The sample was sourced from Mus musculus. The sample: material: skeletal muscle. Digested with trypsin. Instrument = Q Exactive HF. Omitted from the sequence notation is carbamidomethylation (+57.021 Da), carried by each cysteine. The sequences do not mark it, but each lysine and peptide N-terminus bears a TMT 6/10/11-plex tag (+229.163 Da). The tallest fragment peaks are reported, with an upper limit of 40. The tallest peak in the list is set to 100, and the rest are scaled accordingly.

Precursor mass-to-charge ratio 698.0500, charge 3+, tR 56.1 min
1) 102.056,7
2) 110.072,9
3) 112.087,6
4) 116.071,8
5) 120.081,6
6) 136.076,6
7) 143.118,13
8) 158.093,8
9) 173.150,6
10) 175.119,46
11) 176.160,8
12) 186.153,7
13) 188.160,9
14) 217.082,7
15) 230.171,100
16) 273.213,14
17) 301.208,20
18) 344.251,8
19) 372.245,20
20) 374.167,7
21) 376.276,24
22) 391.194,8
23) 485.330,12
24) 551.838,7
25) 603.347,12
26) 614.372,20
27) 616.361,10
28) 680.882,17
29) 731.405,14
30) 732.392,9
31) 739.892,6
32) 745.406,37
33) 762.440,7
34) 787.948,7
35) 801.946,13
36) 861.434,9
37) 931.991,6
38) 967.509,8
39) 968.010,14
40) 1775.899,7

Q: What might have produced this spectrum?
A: AALEMKEEELVSER [0.99]

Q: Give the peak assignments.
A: E immonium 102.056 | R-NH3 immonium 112.087 | y1-NH3+ 158.093 | y1+ 175.119 | internal SE 217.082 | cleaved tag 230.171 | a1+ 273.213 | b1+ 301.208 | a2+ 344.251 | b2+ 372.245 | y3-NH3+ 374.167 | y3+ 391.194 | b3+ 485.330 | b6++ 551.838 | y5+ 603.347 | b4+ 614.372 | b7++ 616.361 | b8++ 680.882 | y6+ 732.392 | y10++ 739.892 | b5+ 745.406 | b10++ 801.946 | y7+ 861.434

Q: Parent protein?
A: ATP-binding cassette sub-family D member 1 (Abcd1, P48410), residues 368 to 381.